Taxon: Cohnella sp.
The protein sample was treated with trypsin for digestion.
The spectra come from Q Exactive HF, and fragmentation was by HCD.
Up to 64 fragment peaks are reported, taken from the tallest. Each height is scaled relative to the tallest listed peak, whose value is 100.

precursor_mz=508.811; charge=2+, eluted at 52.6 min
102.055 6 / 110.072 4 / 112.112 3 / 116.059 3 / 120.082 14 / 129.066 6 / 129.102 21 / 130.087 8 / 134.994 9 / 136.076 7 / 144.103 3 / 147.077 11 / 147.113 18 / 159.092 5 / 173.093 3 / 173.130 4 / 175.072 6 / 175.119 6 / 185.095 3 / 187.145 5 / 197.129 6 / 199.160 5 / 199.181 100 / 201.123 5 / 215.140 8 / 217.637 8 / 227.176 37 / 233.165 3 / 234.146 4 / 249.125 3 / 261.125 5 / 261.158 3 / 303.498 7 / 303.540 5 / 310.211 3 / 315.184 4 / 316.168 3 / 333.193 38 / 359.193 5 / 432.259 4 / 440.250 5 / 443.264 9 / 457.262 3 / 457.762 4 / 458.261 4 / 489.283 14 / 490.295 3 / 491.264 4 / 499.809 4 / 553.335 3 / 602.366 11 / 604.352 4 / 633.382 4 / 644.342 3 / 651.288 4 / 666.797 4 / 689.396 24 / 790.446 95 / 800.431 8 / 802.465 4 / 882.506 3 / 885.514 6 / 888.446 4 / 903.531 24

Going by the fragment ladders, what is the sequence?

The neutral mass of the precursor (m/z 508.811, 2+) is 1015.607 Da.

Take water plus a proton (19.018) as the start and read the y series from the C-terminus:
y1 147.113: +128.095 = K
y2 333.193: +186.080 = W
y3 432.259: +99.066 = V
y4 489.283: +57.024 = G
y5 602.366: +113.083 = L/I
y6 689.396: +87.030 = S
y7 790.446: +101.050 = T
y8 903.531: +113.085 = L/I
Difference between MH+ and the last y ion: 113.08 = L/I

We match the spectrum to ILTSLGVWK, calculated mass 1015.607 Da. The mass differences alone cannot distinguish L from I.

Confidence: confident
Identified fragments:
y1-18	129.102
y1-17	130.087
y1	147.113
immonium W	159.092
internal-SL-28	173.130
internal-LT-28	187.145
internal-LT-18	197.129
a2	199.181
internal-SL	201.123
internal-LT	215.140
b2	227.176
b3-18	310.211
y2-18	315.184
y2-17	316.168
y2	333.193
internal-TSLG	359.193
y3	432.259
y8-18^2	443.264
y4	489.283
parent-18^2	499.809
y5	602.366
y6	689.396
y7	790.446
y8-18	885.514
y8	903.531